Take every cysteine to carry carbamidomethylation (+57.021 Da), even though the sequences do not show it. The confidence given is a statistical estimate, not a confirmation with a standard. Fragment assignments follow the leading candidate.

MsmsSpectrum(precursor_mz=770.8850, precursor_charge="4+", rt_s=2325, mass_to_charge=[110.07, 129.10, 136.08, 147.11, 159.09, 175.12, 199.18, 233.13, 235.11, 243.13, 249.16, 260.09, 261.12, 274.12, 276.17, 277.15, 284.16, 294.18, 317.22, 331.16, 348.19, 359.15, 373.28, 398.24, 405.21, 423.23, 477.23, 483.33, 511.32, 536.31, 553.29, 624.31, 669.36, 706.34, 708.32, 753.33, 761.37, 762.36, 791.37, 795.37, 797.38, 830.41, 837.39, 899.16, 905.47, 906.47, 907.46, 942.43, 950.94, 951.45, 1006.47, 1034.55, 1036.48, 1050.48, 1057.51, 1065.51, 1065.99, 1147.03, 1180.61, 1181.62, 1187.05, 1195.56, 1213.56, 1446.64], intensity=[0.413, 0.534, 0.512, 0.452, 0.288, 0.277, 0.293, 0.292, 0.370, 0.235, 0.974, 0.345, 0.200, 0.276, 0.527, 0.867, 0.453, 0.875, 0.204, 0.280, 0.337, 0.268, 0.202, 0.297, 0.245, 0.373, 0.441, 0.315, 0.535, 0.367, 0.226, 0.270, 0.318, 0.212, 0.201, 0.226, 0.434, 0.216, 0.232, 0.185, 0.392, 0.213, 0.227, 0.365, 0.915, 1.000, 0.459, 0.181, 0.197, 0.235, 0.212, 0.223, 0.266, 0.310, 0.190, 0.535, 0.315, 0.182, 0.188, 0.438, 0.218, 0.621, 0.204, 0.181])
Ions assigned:
249.16 → a2
277.15 → b2
1195.56 → y20^2
1065.51 → y18^2
129.10 → y1-H2O
136.08 → immonium Y
147.11 → y1
110.07 → immonium H
797.38 → y20^3
1036.48 → y9
837.39 → y14^2
1034.55 → b9-H2O
1187.05 → y20-NH3^2
1006.47 → y17-NH3^2
1180.61 → b10
1147.03 → y19^2
942.43 → y16-NH3^2
1446.64 → y12
Ranking: {"IYISTLPYTQNIQVCHIEGSQHHVDK": "90%"}
Mods: only the fixed ones
Molecular formula: C136H210N38O42S
Theoretical neutral mass: 3079.5186 Da
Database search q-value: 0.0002
From protein: A-kinase anchoring protein 1 (AKAP1, E1BMU6)
Position in protein: 581-606
Protein's organism: Bos taurus

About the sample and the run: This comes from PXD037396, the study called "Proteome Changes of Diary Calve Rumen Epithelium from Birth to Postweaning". The sample derives from Bos taurus. Conditions of this sample: strain: Holstein; material: rumen epithelium. Proteins were subjected to digestion with trypsin. MS2 spectra: HCD, acquired on Q Exactive HF.